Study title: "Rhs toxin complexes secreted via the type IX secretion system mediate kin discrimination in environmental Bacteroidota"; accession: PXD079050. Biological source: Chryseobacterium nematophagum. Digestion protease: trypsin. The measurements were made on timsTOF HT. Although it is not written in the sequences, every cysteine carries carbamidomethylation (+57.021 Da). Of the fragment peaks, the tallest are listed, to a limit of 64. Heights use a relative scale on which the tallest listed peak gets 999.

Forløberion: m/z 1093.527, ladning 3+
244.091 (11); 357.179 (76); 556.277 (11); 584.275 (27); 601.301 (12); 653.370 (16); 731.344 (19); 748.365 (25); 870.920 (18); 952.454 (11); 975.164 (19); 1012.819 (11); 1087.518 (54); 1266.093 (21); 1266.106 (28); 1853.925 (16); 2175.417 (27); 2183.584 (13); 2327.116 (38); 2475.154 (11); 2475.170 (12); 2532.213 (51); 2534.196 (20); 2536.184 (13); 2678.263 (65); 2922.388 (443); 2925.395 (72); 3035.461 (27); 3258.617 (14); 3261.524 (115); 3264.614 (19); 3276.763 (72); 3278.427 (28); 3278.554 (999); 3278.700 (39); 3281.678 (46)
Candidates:
1. QDIPFFGFTDEQISDYMSNVYKNPPLRG: 0.90
Calculated monoisotopic mass: 3277.5390 Da | Matched intensity: 75% | Backbone bonds with an ion: 8 of 27 | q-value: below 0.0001 | From protein: Bacteriocin (D1632_08650, A0A3M7LAB0) | Residues: 48-75 | Protein's organism: Chryseobacterium nematophagum | Residues the ladder does not order: Q1-D2, P4-F5, G7-F8, T9-Q12, S14-K22, N23-G28
Peaks accounted for:
244.091 (11) <b2>; 357.179 (76) <b3>; 556.277 (11) <?>; 584.275 (27) <b5-NH3>; 601.301 (12) <b5>; 653.370 (16) <y6>; 731.344 (19) <b6-NH3>; 748.365 (25) <b6>; 870.920 (18) <y15++>; 952.454 (11) <b8>; 975.164 (19) <?>; 1012.819 (11) <?>; 1087.518 (54) <precursor-H2O+++>; 1266.093 (21) <y22++>; 1266.106 (28) <?>; 1853.925 (16) <y16>; 2175.417 (27) <?>; 2183.584 (13) <?>; 2327.116 (38) <y20>; 2475.154 (11) <?>; 2475.170 (12) <?>; 2532.213 (51) <?>; 2534.196 (20) <?>; 2536.184 (13) <?>; 2678.263 (65) <y23>; 2922.388 (443) <y25>; 2925.395 (72) <?>; 3035.461 (27) <y26>; 3258.617 (14) <?>; 3261.524 (115) <?>; 3264.614 (19) <?>; 3276.763 (72) <?>; 3278.427 (28) <?>; 3278.554 (999) <precursor>; 3278.700 (39) <?>; 3281.678 (46) <?>